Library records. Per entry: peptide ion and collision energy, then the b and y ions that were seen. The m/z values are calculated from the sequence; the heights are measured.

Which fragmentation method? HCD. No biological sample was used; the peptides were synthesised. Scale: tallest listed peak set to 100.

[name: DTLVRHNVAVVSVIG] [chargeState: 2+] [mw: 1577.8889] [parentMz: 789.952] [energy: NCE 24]
#peak_mz | Rel. Int. | assignment
189.123 | 10 | y2
288.192 | 2 | y3
375.224 | 5 | y4
468.257 | 10 | b8++
474.292 | 5 | y5
503.775 | 38 | b9++
553.309 | 75 | b10++
602.844 | 77 | b11++
646.359 | 100 | b12++
695.894 | 52 | b13++
722.394 | 2 | b6
752.436 | 75 | b14++
935.506 | 8 | b8
1006.543 | 8 | b9
1105.611 | 15 | b10
1204.680 | 10 | b11
1390.780 | 5 | b13

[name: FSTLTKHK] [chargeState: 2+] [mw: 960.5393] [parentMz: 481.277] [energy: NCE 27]
#peak_mz | Rel. Int. | assignment
147.113 | 50 | y1
235.108 | 40 | b2
284.172 | 30 | y2
336.155 | 9 | b3
364.227 | 55 | y6++
407.743 | 80 | y7++
412.267 | 10 | y3
449.239 | 24 | b4
513.314 | 58 | y4
626.398 | 49 | y5
727.446 | 100 | y6
814.478 | 52 | y7
815.441 | 28 | b7

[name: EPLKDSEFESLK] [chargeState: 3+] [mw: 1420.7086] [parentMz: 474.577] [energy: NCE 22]
#peak_mz | Rel. Int. | assignment
147.113 | 8 | y1
260.197 | 4 | y2
312.174 | 42 | y5++
347.229 | 26 | y3
420.211 | 3 | y7++
476.271 | 49 | y4
477.724 | 3 | y8++
541.772 | 30 | y9++
598.314 | 13 | y10++
623.340 | 100 | y5
646.840 | 2 | y11++
752.383 | 13 | y6
839.415 | 2 | y7
954.441 | 2 | y8

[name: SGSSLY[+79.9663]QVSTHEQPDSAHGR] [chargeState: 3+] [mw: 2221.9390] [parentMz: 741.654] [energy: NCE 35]
#peak_mz | Rel. Int. | assignment
145.061 | 17 | b2
175.119 | 5 | y1
232.093 | 8 | b3
232.140 | 7 | y2
369.199 | 8 | y3
440.236 | 5 | y4
527.268 | 46 | y5
567.258 | 26 | y10++
617.782 | 6 | y11++
642.295 | 6 | y6
661.298 | 36 | y12++
710.832 | 14 | y13++
739.348 | 100 | y7
774.861 | 7 | y14++
867.407 | 35 | y8
896.376 | 34 | y15++
952.918 | 7 | y16++
996.449 | 38 | y9
1133.508 | 17 | y10
1234.556 | 5 | y11
1321.588 | 17 | y12

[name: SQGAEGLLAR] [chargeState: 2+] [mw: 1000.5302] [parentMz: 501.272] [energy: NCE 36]
#peak_mz | Rel. Int. | assignment
175.119 | 27 | y1
216.098 | 25 | b2
246.156 | 10 | y2
273.119 | 13 | b3
359.240 | 9 | y3
472.324 | 4 | y4
529.346 | 33 | y5
658.388 | 22 | y6
729.425 | 15 | y7
786.447 | 100 | y8

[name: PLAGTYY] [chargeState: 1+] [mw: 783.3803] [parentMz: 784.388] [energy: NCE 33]
#peak_mz | Rel. Int. | assignment
182.081 | 6 | y1
211.144 | 78 | b2
282.181 | 100 | b3
345.145 | 35 | y2
440.250 | 51 | b5
503.214 | 6 | y4
603.314 | 19 | b6

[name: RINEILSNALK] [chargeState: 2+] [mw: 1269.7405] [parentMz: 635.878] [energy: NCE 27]
#peak_mz | Rel. Int. | assignment
147.113 | 44 | y1
260.197 | 29 | y2
331.234 | 12 | y3
370.227 | 11 | b6++
470.764 | 12 | b8++
506.283 | 62 | b9++
532.309 | 16 | y5
626.362 | 22 | b5
645.393 | 10 | y6
739.446 | 26 | b6
826.478 | 13 | b7
940.521 | 35 | b8
1011.558 | 99 | b9
1124.642 | 100 | b10

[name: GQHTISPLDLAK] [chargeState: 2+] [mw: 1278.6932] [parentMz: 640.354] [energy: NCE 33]
#peak_mz | Rel. Int. | assignment
147.113 | 56 | y1
186.087 | 14 | b2
218.150 | 59 | y2
323.146 | 62 | b3
331.234 | 51 | y3
361.185 | 6 | b7++
424.194 | 52 | b4
446.261 | 21 | y4
475.241 | 27 | b9++
537.278 | 19 | b5
547.814 | 99 | y10++
624.310 | 28 | b6
656.398 | 76 | y6
743.430 | 96 | y7
856.514 | 73 | y8
949.474 | 33 | b9
957.562 | 100 | y9
1062.558 | 11 | b10
1094.620 | 30 | y10
1133.595 | 9 | b11

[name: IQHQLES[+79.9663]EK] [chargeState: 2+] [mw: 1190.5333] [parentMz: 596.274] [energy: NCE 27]
#peak_mz | Rel. Int. | assignment
147.113 | 19 | y1
242.150 | 97 | b2
276.155 | 16 | y2
379.209 | 47 | b3
443.154 | 19 | y3
475.703 | 89 | y7++
507.267 | 22 | b4
539.732 | 17 | y8++
620.352 | 20 | b5
685.280 | 19 | y5
749.394 | 19 | b6
950.398 | 100 | y7

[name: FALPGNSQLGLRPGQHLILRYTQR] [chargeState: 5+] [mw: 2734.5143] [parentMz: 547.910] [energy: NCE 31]
#peak_mz | Rel. Int. | assignment
175.119 | 6 | y1
219.113 | 73 | b2
332.197 | 9 | b3
400.572 | 1 | y9+++
475.283 | 10 | y7++
486.271 | 3 | b5
531.825 | 7 | y8++
546.650 | 3 | y13+++
567.289 | 1 | y4
584.344 | 3 | y14+++
600.354 | 2 | y9++
603.352 | 58 | y15+++
641.046 | 43 | y16+++
683.732 | 17 | y17+++
692.894 | 1 | y11++
712.743 | 26 | y18+++
741.420 | 12 | y12++
750.757 | 39 | y19+++
769.765 | 100 | y20+++
802.116 | 16 | y21+++
819.471 | 1 | y13++

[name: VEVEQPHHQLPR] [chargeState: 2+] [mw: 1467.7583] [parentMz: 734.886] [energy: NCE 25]
#peak_mz | Rel. Int. | assignment
175.119 | 3 | y1
229.118 | 28 | b2
272.172 | 27 | y2
328.187 | 14 | b3
385.256 | 15 | y3
394.220 | 3 | y6++
442.746 | 9 | y7++
457.229 | 14 | b4
506.775 | 17 | y8++
513.314 | 18 | y4
571.297 | 15 | y9++
585.288 | 13 | b5
620.831 | 54 | y10++
650.373 | 22 | y5
682.341 | 2 | b6
685.352 | 12 | y11++
787.432 | 10 | y6
819.400 | 13 | b7
884.485 | 100 | y7
956.458 | 10 | b8
1012.544 | 12 | y8
1084.517 | 12 | b9
1141.586 | 11 | y9
1197.601 | 19 | b10
1240.655 | 6 | y10